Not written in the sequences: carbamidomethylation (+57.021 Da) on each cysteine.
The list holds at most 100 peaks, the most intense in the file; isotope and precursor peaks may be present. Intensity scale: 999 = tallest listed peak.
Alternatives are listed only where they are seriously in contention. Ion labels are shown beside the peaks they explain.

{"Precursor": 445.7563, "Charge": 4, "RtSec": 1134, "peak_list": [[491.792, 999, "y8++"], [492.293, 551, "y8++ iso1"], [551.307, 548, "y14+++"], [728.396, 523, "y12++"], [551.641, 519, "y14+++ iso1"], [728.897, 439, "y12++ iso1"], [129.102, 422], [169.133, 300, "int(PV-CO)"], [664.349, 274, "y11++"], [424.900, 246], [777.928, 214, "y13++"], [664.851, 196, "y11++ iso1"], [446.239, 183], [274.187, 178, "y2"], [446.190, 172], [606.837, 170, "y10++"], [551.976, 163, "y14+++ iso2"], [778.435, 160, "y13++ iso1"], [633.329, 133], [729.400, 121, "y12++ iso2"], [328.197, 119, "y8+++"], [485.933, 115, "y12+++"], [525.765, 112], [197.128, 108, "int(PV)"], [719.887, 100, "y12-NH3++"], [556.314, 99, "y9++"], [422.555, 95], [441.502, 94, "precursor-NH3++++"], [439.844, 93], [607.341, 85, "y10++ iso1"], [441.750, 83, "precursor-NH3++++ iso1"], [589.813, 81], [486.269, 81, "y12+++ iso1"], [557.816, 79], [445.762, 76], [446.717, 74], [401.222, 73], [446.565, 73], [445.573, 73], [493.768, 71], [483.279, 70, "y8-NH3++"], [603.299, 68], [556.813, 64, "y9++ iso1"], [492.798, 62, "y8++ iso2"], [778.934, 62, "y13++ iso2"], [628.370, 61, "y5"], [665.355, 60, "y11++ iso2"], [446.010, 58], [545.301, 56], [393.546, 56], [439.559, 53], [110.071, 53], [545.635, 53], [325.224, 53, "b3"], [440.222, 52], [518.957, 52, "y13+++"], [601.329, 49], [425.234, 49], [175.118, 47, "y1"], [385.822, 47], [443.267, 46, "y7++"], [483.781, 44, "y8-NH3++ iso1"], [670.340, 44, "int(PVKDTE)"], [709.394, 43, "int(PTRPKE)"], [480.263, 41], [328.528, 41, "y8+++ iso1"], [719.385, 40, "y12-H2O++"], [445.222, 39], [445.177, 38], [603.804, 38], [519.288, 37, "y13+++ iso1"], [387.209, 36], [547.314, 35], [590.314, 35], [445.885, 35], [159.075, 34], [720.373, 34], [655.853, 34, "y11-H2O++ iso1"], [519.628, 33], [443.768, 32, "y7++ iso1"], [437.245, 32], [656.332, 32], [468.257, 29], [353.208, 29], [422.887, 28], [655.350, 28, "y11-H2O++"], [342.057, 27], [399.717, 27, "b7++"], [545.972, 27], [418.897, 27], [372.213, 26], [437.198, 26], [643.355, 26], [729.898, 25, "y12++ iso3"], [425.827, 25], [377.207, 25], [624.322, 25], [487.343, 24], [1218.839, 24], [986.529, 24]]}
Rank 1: KPVKDTEPTRPKEVR
Certainty: almost certain
Other possibilities: none
Mods: none | Molecular formula: C77H134N24O24 | Calculated mass: 1779.0003 Da | Error: -2.3 ppm | Explained intensity: 67% | Bond coverage: 11 of 14 | Protein match: Collagen alpha-1(XII) chain (COL12A1, Q99715) | Residues: 1508-1522 | Protein's organism: Homo sapiens

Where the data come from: Biological source: Homo sapiens. Fragmented using HCD.